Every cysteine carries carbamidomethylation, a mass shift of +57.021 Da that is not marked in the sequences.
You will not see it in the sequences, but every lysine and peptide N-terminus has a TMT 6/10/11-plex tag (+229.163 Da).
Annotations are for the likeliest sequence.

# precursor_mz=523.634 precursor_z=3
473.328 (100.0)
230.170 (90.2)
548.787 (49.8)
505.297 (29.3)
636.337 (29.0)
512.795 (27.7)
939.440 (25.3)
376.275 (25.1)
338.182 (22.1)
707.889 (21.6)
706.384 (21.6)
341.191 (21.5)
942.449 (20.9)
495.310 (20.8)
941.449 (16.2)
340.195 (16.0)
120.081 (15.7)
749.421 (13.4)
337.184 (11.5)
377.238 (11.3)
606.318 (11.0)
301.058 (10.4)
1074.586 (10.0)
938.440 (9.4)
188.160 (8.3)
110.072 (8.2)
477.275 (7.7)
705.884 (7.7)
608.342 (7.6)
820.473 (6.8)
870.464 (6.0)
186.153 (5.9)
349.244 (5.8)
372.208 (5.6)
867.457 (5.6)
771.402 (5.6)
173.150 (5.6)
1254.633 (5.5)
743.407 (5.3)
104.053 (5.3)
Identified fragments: y1 (376.275), y2 (473.328), y5 (820.473), b1 (377.238), b2 (505.297), b3 (636.337), b4 (749.421), a1 (349.244), a3 (608.342), M immonium (104.053), F immonium (120.081), tag ion (230.170)
ID: FQMIPLDPK, carrying a sodium ion in place of a proton (+21.982 Da) at an undetermined site
Match confidence: 90%
Observed mass: 1567.880 Da

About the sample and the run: Sample origin: Homo sapiens. Cross-sectional case-control study comparing the corneal stroma proteome of eyes with low versus high myopia, using lenticules removed during small incision lenticule extraction surgery. Nine eyes per group were pooled into three mixtures per group, labelled with TMT and analysed together in one multiplex split into fractions; key proteins were validated by PRM. Conditions of this sample: run type: fraction series; material: corneal stroma tissue (surgical lenticule); clinical group: myopia; tmt channels: low myopia (3 pools) and high myopia (3 pools); fraction: fraction 14. Proteins were digested with trypsin. Fragmentation by HCD; spectra measured on Q Exactive.